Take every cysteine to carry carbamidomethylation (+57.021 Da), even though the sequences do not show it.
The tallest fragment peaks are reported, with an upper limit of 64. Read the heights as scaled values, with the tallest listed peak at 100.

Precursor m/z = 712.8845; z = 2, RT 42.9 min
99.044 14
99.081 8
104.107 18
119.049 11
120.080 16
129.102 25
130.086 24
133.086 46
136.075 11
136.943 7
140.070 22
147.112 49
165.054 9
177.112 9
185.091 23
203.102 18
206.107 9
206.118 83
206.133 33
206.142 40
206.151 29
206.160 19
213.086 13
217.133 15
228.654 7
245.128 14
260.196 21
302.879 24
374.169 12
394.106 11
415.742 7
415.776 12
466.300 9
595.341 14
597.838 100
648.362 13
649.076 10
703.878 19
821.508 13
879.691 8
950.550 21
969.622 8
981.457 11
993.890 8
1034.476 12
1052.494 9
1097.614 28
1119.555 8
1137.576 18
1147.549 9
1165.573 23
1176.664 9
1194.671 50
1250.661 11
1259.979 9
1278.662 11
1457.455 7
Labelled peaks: 120.08 = imm F | 129.10 = y1-H2O | 130.09 = y1-NH3 | 147.11 = y1 | 203.10 = a2 | 213.09 = b2-H2O | 217.13 = internal PF-CO | 245.13 = internal PF | 260.20 = y2 | 374.17 = internal PFE | 595.34 = y5 | 597.84 = y10++ | 648.36 = y11++ | 703.88 = parent-H2O++ | 821.51 = y7 | 950.55 = y8 | 981.46 = b8 | 1034.48 = b9-H2O | 1052.49 = b9 | 1097.61 = y9 | 1137.58 = a10 | 1165.57 = b10 | 1176.66 = y10-H2O | 1194.67 = y10 | 1250.66 = a11 | 1278.66 = b11
ID: ETPFELIEALLK and a sodium ion in place of a proton (+21.982 Da), position not fixed by the fragments (probable, 90%)
From protein: ATP-dependent RNA helicase A (Dhx9, O70133); Protein positions: 633-644; Protein's organism: Mus musculus; Observed mass: 1423.754 Da

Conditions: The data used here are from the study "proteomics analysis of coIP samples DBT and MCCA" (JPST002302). This one is from Mus musculus. Co-immunoprecipitation proteomics from mouse hearts to examine interaction partners of BCKDH complex component DBT and of MCCA in wild type versus mitolnc-deficient mice. Specific antibody pull-downs are compared with IgG control pull-downs, with three biological replicates per group, each analysed as several runs. Heart lysates in RIPA buffer immunoprecipitated with anti-DBT, anti-MCCA or IgG on protein G beads; tryptic peptides analysed label-free by nanoLC C18 on Q Exactive HF, positive ESI, data-dependent acquisition. The sample: genotype: wild type; treatment: anti-MCCA antibody pull-down. The proteins were cleaved with trypsin. MS2 fragmentation method: HCD.